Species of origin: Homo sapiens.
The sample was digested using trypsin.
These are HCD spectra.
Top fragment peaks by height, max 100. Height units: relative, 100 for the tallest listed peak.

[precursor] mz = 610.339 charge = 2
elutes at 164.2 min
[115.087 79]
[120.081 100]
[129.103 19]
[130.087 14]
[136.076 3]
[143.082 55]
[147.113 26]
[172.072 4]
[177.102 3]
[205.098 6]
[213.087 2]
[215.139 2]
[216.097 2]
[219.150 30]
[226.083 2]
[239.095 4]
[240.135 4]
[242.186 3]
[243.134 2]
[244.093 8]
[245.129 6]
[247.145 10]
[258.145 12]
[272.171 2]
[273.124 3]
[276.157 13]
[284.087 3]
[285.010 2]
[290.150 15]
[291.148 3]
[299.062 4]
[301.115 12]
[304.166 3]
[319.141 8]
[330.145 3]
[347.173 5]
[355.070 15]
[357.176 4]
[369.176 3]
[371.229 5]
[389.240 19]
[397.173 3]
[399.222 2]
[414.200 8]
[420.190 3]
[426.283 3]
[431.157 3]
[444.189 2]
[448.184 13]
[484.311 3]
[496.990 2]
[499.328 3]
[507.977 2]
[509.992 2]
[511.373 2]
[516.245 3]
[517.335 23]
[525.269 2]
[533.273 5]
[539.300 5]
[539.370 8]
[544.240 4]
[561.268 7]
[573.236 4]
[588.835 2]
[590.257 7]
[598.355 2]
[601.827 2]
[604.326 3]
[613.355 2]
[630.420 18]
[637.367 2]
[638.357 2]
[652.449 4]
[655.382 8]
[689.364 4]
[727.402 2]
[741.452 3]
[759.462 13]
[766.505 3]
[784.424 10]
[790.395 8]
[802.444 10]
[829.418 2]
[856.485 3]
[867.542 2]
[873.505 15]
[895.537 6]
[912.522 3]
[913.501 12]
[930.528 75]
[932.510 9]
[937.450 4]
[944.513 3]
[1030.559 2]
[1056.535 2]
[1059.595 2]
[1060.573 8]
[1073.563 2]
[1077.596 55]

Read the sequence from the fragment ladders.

The precursor is at m/z 610.339, its charge is 2+, and its neutral mass is 1218.663 Da.

From a start of water plus a proton (19.018), the y ions read from the C-terminal end:
y1 147.113: +128.095 = K
y2 276.157: +129.044 = E
y3 389.240: +113.083 = L/I
y4 517.335: +128.095 = K
y5 630.420: +113.085 = L/I
y6 759.462: +129.042 = E
y7 873.505: +114.043 = N
y8 930.528: +57.023 = G
y9 1077.596: +147.068 = F
Step from the final y ion to the whole peptide (MH+): 142.07 = possibly A + A

Beginning at a proton (1.007), read the b ions from the N-terminus:
b 143.082: +142.075 = possibly A + A
b 290.150: +147.068 = F
b 347.173: +57.023 = G
b 590.257: +243.084 = a gap that could be D + Q, or E + N, or G + W
b 944.513: +354.256 = a gap (residues unknown)
b 1073.563: +129.050 = E
From the last b ion up to MH+ less water: 128.10 = K

Reading, N- to C-terminus: <gap 142.075>FGNELKLEK (unresolved stretches are given as masses). Leu and Ile weigh the same, so both are written L.

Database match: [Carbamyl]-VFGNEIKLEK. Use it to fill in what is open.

The gap of 142.075 is [Carbamyl]-V, calculated 142.074.
The peptide's calculated mass is 1218.661 Da.

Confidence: very high
Peak annotations:
147.113 y1 +K
276.157 y2 +E
389.240 y3 +L
517.335 y4 +K
630.420 y5 +I
759.462 y6 +E
873.505 y7 +N
930.528 y8 +G
1077.596 y9 +F
539.300 y9++
143.082 b1 +[Carbamyl]-V
290.150 b2 +F
347.173 b3 +G
590.257 b5 +NE
944.513 b8 +IKL
1073.563 b9 +E
129.103 y1-H2O
130.087 y1-NH3
258.145 y2-H2O
371.229 y3-H2O
499.328 y4-H2O
741.452 y6-H2O
856.485 y7-NH3
912.522 y8-H2O
913.501 y8-NH3
1060.573 y9-NH3
444.189 b4-NH3
573.236 b5-NH3
1056.535 b9-NH3
115.087 a1
601.827 prec-NH3++
172.072 int(GN)
177.102 int(FG-CO)
205.098 int(FG)
215.139 int(EI-CO)
216.097 int(NE-CO)
226.083 int(NE-H2O)
242.186 int(IK)
243.134 int(EI)
244.093 int(NE)
301.115 int(GNE)
319.141 int(FGN)
357.176 int(NEI)
414.200 int(GNEI)
448.184 int(FGNE)
484.311 int(EIKL)
120.081 imm. F
Probably co-isolated: RVAVILNEFGEGSALEK [z=3] - b4 426.283, b5 539.370, b6 652.449, y8 790.395, b8 895.537